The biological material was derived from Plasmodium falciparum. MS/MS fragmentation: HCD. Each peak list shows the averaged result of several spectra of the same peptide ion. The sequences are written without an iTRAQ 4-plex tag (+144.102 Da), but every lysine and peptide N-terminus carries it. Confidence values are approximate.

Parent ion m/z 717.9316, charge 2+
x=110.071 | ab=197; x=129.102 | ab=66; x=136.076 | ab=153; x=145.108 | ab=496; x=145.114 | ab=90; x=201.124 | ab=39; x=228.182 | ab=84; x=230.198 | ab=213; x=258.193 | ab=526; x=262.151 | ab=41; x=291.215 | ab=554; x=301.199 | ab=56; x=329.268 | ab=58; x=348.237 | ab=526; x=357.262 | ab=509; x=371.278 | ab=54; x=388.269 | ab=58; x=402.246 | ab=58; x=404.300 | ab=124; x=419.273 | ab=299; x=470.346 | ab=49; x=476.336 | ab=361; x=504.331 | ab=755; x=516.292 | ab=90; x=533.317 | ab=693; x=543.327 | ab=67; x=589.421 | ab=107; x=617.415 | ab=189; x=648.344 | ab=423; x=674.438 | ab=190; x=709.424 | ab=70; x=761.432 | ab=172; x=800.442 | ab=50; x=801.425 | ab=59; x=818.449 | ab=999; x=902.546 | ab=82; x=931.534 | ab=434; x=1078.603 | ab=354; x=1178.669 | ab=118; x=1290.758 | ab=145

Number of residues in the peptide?
Its length is 11 residues.

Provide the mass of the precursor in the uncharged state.
1433.849 Da, the result of (m/z minus 1.00728) times 2.

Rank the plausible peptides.
LVFLGLDNAGK (0.99)

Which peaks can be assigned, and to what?
y7: 818.449
b3: 504.331
y4: 533.317
y1: 291.215
b1: 258.193
y2: 348.237
b2: 357.262
intact tag: 145.108
y8: 931.534
y5: 648.344
a3: 476.336
y9: 1078.603
y3: 419.273
a1: 230.198
b5: 674.438
b4: 617.415
y6: 761.432
a4: 589.421
y4-NH3: 516.292
b7: 902.546
precursor-NH3 2+: 709.424
y7-NH3: 801.425
y3-NH3: 402.246
a2: 329.268
y7-H2O: 800.442

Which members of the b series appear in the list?
b1, b2, b3, b4, b5 and b7.

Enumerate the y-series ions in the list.
y1, y2, y3, y4, y5, y6, y7, y8 and y9.

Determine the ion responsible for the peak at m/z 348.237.
For m/z 348.237, the assignment is y2: the last 2 residues (GK), charge 1+.